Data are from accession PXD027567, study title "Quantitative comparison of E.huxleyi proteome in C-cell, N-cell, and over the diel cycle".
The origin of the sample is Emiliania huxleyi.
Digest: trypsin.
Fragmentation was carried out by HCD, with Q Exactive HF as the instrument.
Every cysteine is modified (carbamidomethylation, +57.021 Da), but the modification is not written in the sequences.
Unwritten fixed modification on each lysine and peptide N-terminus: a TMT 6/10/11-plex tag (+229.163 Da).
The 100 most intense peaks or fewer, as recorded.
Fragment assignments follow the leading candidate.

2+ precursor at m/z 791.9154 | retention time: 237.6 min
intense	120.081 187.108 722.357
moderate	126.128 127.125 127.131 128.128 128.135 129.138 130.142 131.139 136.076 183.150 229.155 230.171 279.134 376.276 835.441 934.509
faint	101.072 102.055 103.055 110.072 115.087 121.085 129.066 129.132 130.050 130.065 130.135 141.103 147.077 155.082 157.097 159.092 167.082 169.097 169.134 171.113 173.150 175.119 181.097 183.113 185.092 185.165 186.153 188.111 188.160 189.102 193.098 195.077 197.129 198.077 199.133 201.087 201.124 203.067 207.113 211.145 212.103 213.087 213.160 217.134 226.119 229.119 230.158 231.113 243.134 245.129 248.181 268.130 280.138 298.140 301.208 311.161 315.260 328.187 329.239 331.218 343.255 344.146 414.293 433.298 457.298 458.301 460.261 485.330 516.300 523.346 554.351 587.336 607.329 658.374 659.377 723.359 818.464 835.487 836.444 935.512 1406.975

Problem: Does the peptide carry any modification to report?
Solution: No modification to report.

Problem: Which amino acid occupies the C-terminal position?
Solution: Alanine, written A.

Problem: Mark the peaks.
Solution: {"187.11": "y2+ +PA", "331.22": "b1+ +T", "460.26": "b2+ +E", "607.33": "b3+ +F", "722.36": "b4+ +D", "835.44": "b5+ +L", "934.51": "b6+ +V", "169.10": "y2-H2O+", "185.17": "int LV-CO", "201.12": "int DL-CO", "203.07": "int DS", "213.16": "int LV", "217.13": "int FP-CO", "229.12": "int DL", "245.13": "int FP", "328.19": "int DLV", "102.06": "immonium E", "120.08": "immonium F", "230.17": "tag ion", "126.13": "tag reporter", "127.13": "tag reporter", "127.13": "tag reporter", "128.13": "tag reporter", "128.14": "tag reporter", "129.13": "tag reporter", "129.14": "tag reporter", "130.14": "tag reporter", "130.14": "tag reporter", "131.14": "tag reporter", "121.09": "immonium F isotope", "188.11": "y2+ isotope", "723.36": "b4+ isotope", "836.44": "b5+ isotope", "935.51": "b6+ isotope"}

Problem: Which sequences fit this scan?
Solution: TEFDLVLDSFPA - 99%

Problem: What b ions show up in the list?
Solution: b1, b2, b3, b4, b5 and b6.